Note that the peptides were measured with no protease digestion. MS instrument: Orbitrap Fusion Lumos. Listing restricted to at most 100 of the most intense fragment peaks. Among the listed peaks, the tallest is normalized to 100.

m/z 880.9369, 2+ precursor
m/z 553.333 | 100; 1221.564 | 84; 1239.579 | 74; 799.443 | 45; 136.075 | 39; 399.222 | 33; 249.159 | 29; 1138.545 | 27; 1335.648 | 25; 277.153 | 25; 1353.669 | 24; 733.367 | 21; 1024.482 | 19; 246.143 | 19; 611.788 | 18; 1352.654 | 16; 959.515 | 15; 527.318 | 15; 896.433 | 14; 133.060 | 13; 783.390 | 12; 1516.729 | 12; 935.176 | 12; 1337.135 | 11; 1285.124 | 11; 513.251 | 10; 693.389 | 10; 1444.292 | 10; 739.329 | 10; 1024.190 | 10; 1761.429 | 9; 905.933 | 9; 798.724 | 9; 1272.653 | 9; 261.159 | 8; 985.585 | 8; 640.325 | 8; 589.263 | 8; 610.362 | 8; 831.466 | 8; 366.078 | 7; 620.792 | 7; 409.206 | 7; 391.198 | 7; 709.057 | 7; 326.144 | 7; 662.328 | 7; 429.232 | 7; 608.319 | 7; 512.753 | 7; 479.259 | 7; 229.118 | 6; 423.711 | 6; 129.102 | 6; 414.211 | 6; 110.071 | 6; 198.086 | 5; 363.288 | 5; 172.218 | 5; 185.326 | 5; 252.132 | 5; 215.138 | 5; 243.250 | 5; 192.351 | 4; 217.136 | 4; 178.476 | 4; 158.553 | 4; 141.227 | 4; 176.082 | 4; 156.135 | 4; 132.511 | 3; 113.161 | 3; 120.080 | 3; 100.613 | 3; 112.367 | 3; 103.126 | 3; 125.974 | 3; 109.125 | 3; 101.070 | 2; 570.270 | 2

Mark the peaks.
133.060 = y1 +N; 246.143 = y2 +L; 409.206 = y3 +Y; 277.153 = b2 +YL; 414.211 = b3 +H; 662.328 = b5 +TF; 733.367 = b6 +A; 896.433 = b7 +Y; 1024.482 = b8 +Q; 512.753 = b8++; 1239.579 = b10 +NT; 1352.654 = b11 +I; 229.118 = y2-NH3; 391.198 = y3-H2O; 1221.564 = b10-H2O; 1335.648 = b11-NH3; 249.159 = a2; 215.138 = int(TI); 101.070 = imm(Q); 110.071 = imm(H); 120.080 = imm(F); 136.075 = imm(Y); 1353.669 = b11 iso1

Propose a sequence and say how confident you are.
YLHTFAYQNTIYLN
Conf.: almost certain, 99%

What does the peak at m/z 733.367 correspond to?
mz=733.367; ion=b6; description=the first 6 residues (YLHTFA), charge 1+

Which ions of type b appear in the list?
b2, b3, b5, b6, b7, b8, b10 and b11.

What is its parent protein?
Aminopeptidase N (ANPEP, P15144, Homo sapiens), residues 503 to 516.